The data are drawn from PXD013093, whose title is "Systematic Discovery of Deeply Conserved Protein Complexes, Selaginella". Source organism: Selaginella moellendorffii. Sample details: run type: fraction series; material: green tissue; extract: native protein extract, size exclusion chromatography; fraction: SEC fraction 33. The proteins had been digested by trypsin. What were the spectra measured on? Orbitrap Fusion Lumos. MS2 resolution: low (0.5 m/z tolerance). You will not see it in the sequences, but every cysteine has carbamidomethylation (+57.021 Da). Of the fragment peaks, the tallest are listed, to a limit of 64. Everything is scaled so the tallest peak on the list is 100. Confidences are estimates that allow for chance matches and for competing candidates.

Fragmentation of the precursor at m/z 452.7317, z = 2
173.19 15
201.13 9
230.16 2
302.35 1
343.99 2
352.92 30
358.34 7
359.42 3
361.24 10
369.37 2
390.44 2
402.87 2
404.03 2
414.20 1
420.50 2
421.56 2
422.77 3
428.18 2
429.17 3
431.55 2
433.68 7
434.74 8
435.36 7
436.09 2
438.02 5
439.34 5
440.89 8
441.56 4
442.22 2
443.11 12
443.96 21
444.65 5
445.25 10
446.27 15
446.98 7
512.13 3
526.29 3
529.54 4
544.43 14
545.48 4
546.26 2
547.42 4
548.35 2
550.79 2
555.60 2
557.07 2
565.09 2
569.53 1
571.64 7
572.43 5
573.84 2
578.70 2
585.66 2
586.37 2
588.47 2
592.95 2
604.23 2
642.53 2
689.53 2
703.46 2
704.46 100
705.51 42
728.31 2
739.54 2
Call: SICVSGPGK, high, 99%
Modified residues: only the fixed ones; Error: +0.5 ppm; Bond coverage: 4 of 8
Fragment matches: y4 = 358.34, y5 = 445.25, y6 = 544.43, y7 = 704.46, y7^2 = 352.92, b2 = 201.13, b3 = 361.24, b5 = 547.42, a2 = 173.19, p-H2O^2 = 443.96, y6 iso1 = 545.48, y7 iso1 = 705.51